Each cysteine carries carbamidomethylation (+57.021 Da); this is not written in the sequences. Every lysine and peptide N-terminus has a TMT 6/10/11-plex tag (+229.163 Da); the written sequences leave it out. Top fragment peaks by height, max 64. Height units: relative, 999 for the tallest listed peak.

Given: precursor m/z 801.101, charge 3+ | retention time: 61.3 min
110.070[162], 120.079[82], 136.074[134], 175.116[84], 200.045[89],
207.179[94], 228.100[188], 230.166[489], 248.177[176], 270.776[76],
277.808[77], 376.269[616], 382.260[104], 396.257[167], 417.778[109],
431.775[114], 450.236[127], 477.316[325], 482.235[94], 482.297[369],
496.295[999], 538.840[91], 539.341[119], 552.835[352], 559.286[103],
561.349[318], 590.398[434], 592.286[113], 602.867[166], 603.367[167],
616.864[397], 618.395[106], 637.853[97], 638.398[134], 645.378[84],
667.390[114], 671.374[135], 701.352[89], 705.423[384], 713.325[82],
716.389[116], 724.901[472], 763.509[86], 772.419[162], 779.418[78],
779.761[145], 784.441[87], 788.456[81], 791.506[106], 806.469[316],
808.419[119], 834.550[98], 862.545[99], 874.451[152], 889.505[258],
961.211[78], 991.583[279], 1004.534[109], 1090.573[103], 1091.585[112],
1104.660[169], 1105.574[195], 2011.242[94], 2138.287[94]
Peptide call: KGFAELQTDM[Oxidation]TDLTK - confident
Modified residues: oxidation on M10 | Calculated monoisotopic mass: 2400.3179 Da | Cleavages seen: 12 of 14 | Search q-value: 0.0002 | From protein: Plexin-D1 (Plxnd1, Q3UH93) | Position in protein: 1324-1338 | Taxon: Mus musculus | Precursor neutral mass: 2400.281 Da | Residues whose order the peaks leave open: K1-F3
Annotation: 120.079 immonium F, 230.166 whole tag, 376.269 y1+, 396.257 b3++, 431.775 b4++, 477.316 y2+, 496.295 b5++, 552.835 b6++, 590.398 y3+, 616.864 b7++, 667.390 b8++, 705.423 y4+, 716.389 b9-NH3++, 724.901 b9++, 763.509 a3+, 788.456 y5-H2O+, 791.506 b3+, 806.469 y5+, 834.550 a4+, 862.545 b4+, 889.505 y6-CH4SO+, 991.583 b5+, 1004.534 y7-CH4SO+, 1104.660 b6+, 1105.574 y8-CH4SO+

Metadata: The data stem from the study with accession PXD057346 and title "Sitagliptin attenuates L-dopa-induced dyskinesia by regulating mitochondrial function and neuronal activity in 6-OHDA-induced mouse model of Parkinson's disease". The sample analysed here came from Mus musculus. The sample: run type: fraction series; material: striatum; mixed conditions: vehicle + L-dopa and sitagliptin + L-dopa; fraction: fraction 07. The digesting enzyme was trypsin. Instrument: Orbitrap Exploris 240 (fragmentation by HCD).